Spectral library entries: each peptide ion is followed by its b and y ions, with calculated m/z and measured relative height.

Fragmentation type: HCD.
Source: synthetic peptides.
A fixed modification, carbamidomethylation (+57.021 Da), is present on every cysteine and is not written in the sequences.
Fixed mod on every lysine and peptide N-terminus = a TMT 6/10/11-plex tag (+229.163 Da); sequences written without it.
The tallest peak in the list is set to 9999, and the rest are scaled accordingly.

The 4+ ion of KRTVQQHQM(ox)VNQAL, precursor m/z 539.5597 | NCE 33
```
(132.102, 3200) = y1
(203.139, 1400) = y2
(400.592, 200) = b6+++
(446.279, 1500) = b7+++
(472.326, 100) = b4++
(488.965, 3401) = b8+++
(536.356, 100) = b5++
(537.977, 7402) = b9+++
(570.999, 3300) = b10+++
(609.014, 9999) = b11+++
(651.700, 6498) = b12+++
(668.914, 2400) = b7++
(675.379, 1000) = b13+++
(732.944, 1200) = b8++
(806.461, 400) = b9++
(855.996, 300) = b10++
(913.017, 500) = b11++
```

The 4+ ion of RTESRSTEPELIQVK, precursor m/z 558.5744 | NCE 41
```
(376.276, 5698) = y1
(386.271, 300) = b1
(392.877, 800) = b8+++
(425.228, 1000) = b9+++
(430.251, 200) = b5++
(468.242, 3100) = b10+++
(475.344, 4299) = y2
(505.937, 700) = b11+++
(524.291, 100) = b7++
(588.812, 1700) = b8++
(603.403, 3000) = y3
(616.362, 300) = b3
(637.339, 600) = b9++
(701.860, 9999) = b10++
(716.487, 600) = y4
(758.402, 2400) = b11++
(814.944, 400) = b12++
(878.973, 100) = b13++
```

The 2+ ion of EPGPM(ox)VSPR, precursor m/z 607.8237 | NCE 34
```
(175.119, 500) = y1
(272.172, 700) = y2
(351.684, 100) = y6++
(359.213, 9999) = b1
(428.721, 1700) = y8++
(456.266, 300) = b2
(458.272, 200) = y4
(513.287, 600) = b3
(610.340, 700) = b4
(702.360, 100) = y6
(757.375, 300) = b5
(759.382, 200) = y7
(856.435, 3999) = y8
(943.476, 600) = b7
```

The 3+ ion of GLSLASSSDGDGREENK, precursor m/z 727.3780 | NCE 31
```
(287.192, 400) = b1
(376.276, 500) = y1
(400.276, 600) = b2
(481.267, 9999) = y6++
(487.308, 500) = b3
(490.319, 800) = y2
(538.780, 100) = y7++
(567.291, 8300) = y8++
(600.392, 700) = b4
(619.361, 600) = y3
(624.805, 100) = y9++
(668.321, 100) = y10++
(671.429, 800) = b5
(711.837, 200) = y11++
(716.865, 400) = b13++
(748.404, 700) = y4
(755.353, 500) = y12++
(758.461, 400) = b6
(781.386, 300) = b14++
(790.871, 700) = y13++
(845.908, 600) = b15++
(847.413, 400) = y14++
(890.929, 1000) = y15++
(902.929, 200) = b16++
(947.471, 300) = y16++
(961.526, 100) = y6
(1047.552, 3701) = b9
(1104.573, 100) = b10
(1133.575, 200) = y8
(1219.600, 2600) = b11
```

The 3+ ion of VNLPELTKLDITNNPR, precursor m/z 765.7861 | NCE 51
```
(175.119, 3200) = y1
(272.172, 3798) = y2
(329.239, 6699) = b1
(386.215, 600) = y3
(443.282, 9999) = b2
(500.258, 500) = y4
(556.366, 2600) = b3
(601.305, 500) = y5
(653.418, 100) = b4
(677.429, 100) = b8++
(714.389, 2300) = y6
(782.461, 900) = b5
(791.484, 200) = b10++
(829.416, 300) = y7
(895.545, 200) = b6
(942.500, 200) = y8
(996.593, 200) = b7
```

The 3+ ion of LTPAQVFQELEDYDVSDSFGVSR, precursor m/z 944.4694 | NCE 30
```
(175.119, 1333) = y1
(262.151, 3667) = y2
(343.254, 1333) = b1
(361.219, 666) = y3
(418.241, 1999) = y4
(444.302, 2666) = b2
(565.309, 1000) = y5
(612.392, 1333) = b4
(652.341, 3000) = y6
(740.450, 7333) = b5
(767.368, 2333) = y7
(839.519, 9999) = b6
(854.400, 7665) = y8
(953.469, 3332) = y9
(986.587, 6000) = b7
(1068.496, 5000) = y10
(1114.646, 3000) = b8
(1231.559, 3000) = y11
(1243.688, 3999) = b9
(1346.586, 4333) = y12
(1356.772, 1000) = b10
(1475.629, 3667) = y13
(1485.815, 1000) = b11
(1588.713, 1333) = y14
(1600.842, 666) = b12
(1717.755, 666) = y15
```